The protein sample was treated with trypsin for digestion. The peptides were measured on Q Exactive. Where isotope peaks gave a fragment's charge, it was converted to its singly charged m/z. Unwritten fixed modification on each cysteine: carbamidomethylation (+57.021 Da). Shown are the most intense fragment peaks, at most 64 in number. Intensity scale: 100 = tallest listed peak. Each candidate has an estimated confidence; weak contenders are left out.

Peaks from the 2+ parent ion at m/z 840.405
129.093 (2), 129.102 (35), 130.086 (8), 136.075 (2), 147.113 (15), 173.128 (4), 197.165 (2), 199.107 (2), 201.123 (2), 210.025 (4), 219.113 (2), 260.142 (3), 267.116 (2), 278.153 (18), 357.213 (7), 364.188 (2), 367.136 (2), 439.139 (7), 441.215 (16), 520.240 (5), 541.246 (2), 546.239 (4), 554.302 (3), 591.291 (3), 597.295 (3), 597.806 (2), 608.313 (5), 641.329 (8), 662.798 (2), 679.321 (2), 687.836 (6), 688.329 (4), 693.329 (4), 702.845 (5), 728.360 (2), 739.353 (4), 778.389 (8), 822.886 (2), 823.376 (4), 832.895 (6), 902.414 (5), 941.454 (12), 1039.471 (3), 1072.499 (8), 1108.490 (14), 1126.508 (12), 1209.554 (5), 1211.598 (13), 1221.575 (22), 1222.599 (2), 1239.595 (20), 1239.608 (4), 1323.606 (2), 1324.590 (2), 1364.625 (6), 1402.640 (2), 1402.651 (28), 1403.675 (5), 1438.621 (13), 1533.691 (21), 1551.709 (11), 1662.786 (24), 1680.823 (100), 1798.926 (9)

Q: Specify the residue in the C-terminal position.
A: K = lysine.

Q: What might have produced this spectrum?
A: KIDNHMYHSLYMK (prob. 0.99)

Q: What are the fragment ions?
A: y1-H2O (129.102), y1-NH3 (130.086), imm Y (136.075), y1 (147.113), int(SL-CO) (173.128), int(SL) (201.123), y2-H2O (260.142), y2 (278.153), b3 (357.213), int(SLY) (364.188), int(DNH) (367.136), y3 (441.215), b8 2+ (520.240), y4 (554.302), b5-NH3 (591.291), b5 (608.313), y5 (641.329), b6 (739.353), y6 (778.389), b7 (902.414), y7 (941.454), b8 (1039.471), y8 (1072.499), b9-H2O (1108.490), b9 (1126.508), y9 (1209.554), a10 (1211.598), b10-H2O (1221.575), b10 (1239.595), y10 (1323.606), b11 (1402.651), y11 (1438.621), b12 (1533.691), y12 (1551.709)

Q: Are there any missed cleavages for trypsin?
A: 1; cleavage was missed after K1.

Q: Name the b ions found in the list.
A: b3, b5, b6, b7, b8, b9, b10, b11 and b12.

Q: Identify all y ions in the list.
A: y1, y2, y3, y4, y5, y6, y7, y8, y9, y10, y11 and y12.